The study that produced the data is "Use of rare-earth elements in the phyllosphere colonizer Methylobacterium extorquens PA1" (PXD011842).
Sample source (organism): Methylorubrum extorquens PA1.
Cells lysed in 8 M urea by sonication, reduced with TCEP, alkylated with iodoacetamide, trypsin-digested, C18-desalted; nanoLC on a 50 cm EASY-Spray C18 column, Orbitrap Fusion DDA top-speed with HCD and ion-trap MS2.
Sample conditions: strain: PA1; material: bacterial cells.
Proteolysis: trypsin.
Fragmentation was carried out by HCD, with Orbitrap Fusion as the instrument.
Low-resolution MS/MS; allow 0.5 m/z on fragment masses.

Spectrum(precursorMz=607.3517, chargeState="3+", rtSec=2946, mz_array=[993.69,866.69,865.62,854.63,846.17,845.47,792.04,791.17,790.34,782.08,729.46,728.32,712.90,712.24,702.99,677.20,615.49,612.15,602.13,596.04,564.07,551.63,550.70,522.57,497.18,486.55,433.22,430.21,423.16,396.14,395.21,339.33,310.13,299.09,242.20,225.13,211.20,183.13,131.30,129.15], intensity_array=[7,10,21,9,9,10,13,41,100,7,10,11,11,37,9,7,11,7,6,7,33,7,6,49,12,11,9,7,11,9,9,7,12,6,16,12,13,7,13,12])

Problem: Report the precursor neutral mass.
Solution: Taking the proton mass 1.00728 off the m/z and then multiplying by 3 gives 1819.033 Da.

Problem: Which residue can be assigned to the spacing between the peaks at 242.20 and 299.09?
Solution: gap=56.89; residue=glycine (G); residue mass=57.02

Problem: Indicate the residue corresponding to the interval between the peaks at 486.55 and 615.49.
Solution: Delta = 128.94; match: glutamate (E) (residue mass 129.04).

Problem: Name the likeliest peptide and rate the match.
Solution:
1. LQGVSINDKHIEVIVR, very strong

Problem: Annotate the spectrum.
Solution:
225.13: b2-NH3
242.20: b2
299.09: b3
486.55: y4
497.18: y8²⁺
612.15: y10²⁺
615.49: y5
702.99: y12-H2O²⁺
712.24: y12²⁺
728.32: y6
790.34: y14²⁺
865.62: y7
866.69: y7 13C
993.69: y8

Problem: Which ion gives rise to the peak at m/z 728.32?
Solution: That's y6 at m/z 728.32, in other words the last 6 residues (IEVIVR), charge 1+.

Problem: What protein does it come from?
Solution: DNA-directed RNA polymerase subunit beta' (rpoC, A9W8N9), residues 1245 to 1260.

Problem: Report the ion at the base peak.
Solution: At m/z 790.34 the ion is y14²⁺, which denotes the last 14 residues (GVSINDKHIEVIVR), charge 2+.

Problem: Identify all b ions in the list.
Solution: b2 and b3.